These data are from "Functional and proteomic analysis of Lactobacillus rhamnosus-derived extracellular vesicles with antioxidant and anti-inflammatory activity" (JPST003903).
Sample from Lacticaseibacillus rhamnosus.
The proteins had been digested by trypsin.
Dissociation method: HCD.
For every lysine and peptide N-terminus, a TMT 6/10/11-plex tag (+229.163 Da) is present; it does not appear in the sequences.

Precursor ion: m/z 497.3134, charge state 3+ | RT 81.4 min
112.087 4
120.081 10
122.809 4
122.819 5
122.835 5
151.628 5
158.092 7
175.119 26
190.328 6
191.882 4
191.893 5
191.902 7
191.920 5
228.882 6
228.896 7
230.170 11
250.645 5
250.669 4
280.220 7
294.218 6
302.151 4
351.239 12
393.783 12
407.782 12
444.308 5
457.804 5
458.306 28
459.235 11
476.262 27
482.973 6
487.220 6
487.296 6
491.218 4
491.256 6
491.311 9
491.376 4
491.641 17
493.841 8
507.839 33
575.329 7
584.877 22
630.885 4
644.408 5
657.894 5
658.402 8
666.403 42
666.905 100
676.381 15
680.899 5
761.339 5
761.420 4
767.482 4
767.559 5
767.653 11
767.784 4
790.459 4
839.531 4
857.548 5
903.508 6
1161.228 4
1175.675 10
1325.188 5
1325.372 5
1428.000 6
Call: KNLTVPGFR (0.99)
Modifications: only the fixed ones
Chemical formula: C63[13C]8H118N16[15N]2O16
Theoretical neutral mass: 1488.9182 Da
Precursor error: +0.1 ppm
Share of listed intensity explained: 41%
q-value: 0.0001
Protein's organism: Lacticaseibacillus rhamnosus
Neutral mass: 1488.918 Da
Identified fragments:
112.087 4 Imm-R-NH3
120.081 10 Imm-F
122.809 4 unknown
122.819 5 unknown
122.835 5 unknown
151.628 5 unknown
158.092 7 y1-NH3
175.119 26 y1
190.328 6 unknown
191.882 4 unknown
191.893 5 unknown
191.902 7 unknown
191.920 5 unknown
228.882 6 unknown
228.896 7 unknown
230.170 11 whole tag
250.645 5 unknown
250.669 4 unknown
280.220 7 unknown
294.218 6 b1++
302.151 4 PGF internal
351.239 12 b2++
393.783 12 unknown
407.782 12 b3++
444.308 5 unknown
457.804 5 unknown
458.306 28 b4++
459.235 11 y4-NH3
476.262 27 y4
482.973 6 unknown
487.220 6 unknown
487.296 6 unknown
491.218 4 unknown
491.256 6 unknown
491.311 9 precursor-H2O+++
491.376 4 unknown
491.641 17 precursor-NH3+++
493.841 8 unknown
507.839 33 b5++
575.329 7 y5
584.877 22 b7++
630.885 4 unknown
644.408 5 unknown
657.894 5 unknown
658.402 8 unknown
666.403 42 unknown
666.905 100 unknown
676.381 15 y6
680.899 5 unknown
761.339 5 unknown
761.420 4 unknown
767.482 4 unknown
767.559 5 unknown
767.653 11 unknown
767.784 4 unknown
790.459 4 unknown
839.531 4 unknown
857.548 5 unknown
903.508 6 y8
1161.228 4 unknown
1175.675 10 unknown
1325.188 5 unknown
1325.372 5 unknown
1428.000 6 unknown